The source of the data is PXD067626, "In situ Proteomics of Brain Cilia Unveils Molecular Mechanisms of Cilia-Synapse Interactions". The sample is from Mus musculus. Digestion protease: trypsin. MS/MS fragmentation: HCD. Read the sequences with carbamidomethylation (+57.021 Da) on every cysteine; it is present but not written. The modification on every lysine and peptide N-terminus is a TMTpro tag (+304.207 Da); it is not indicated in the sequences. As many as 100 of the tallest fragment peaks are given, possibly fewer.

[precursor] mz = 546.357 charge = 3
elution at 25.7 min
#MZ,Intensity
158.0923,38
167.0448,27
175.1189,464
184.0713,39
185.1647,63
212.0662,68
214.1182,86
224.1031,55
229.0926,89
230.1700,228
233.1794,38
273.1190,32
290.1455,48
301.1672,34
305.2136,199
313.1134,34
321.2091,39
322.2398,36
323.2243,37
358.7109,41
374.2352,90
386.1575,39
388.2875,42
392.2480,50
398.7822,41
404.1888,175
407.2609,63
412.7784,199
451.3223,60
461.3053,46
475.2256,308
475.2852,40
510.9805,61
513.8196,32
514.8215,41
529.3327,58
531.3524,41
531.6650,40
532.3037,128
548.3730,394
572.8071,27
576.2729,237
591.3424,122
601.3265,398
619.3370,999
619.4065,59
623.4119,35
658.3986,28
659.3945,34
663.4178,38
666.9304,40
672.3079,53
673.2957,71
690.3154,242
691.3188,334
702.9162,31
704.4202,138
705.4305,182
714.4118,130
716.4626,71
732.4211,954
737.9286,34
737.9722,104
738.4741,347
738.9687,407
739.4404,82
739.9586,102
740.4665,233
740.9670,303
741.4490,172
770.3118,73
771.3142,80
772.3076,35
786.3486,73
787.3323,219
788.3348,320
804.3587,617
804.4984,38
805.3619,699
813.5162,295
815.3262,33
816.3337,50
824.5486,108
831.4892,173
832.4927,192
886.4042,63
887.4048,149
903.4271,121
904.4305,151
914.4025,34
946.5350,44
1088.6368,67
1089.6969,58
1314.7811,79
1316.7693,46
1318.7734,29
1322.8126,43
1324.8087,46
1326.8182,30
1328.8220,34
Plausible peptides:
* SKPPAPK (85%)
Mods: only the fixed ones; Formula: C57[13C]21H132N12[15N]6O18; Calculated monoisotopic mass: 1636.0494 Da; Intensity explained: 12%; Bond coverage: 6 of 6; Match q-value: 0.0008; Protein's organism: Mus musculus; Precursor neutral mass: 1636.049 Da
Annotation:
whole tag	305.2136
b1	392.2480
y5^2	407.2609
b2^2	412.7784
y1	451.3223
b3^2	461.3053
y2-17	531.3524
y2	548.3730
y3	619.4065
y6^2	623.4119
y4	716.4626
y5	813.5162
b2	824.5486
b5	1089.6969